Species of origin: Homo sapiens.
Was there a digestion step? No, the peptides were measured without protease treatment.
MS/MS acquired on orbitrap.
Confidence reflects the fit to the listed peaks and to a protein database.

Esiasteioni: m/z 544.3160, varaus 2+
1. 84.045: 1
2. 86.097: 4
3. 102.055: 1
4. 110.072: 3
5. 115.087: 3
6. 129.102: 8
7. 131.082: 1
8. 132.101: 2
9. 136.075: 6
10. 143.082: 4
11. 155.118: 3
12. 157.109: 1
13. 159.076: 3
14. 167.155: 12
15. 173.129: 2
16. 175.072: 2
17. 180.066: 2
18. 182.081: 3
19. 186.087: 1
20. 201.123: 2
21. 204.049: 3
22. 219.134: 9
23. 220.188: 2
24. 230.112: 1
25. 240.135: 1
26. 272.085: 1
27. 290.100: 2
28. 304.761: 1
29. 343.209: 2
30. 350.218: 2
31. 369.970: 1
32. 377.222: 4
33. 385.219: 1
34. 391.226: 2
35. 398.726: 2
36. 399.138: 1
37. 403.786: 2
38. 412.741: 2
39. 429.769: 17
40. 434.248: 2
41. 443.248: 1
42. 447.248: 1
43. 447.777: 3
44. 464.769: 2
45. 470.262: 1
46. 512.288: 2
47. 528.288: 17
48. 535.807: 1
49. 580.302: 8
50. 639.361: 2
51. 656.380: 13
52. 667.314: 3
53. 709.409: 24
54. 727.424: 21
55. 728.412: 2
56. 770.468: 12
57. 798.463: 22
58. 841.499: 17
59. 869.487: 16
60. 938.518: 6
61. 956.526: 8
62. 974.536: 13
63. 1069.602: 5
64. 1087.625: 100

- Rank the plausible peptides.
  - RVSGQKAAASL	99%

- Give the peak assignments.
  imm. Q-NH3	84.05
imm. L/I	86.10
y1	132.10
y2-H2O	201.12
y2	219.13
int(AAS)	230.11
b3	343.21
int(GQKA)	385.22
b8-NH3++	391.23
b10-NH3++	470.26
b5	528.29
p-NH3++	535.81
b6-NH3	639.36
b6	656.38
b7-H2O	709.41
b7	727.42
b8	798.46
a9	841.50
b9	869.49
b10-H2O	938.52
b10	956.53
p	1087.63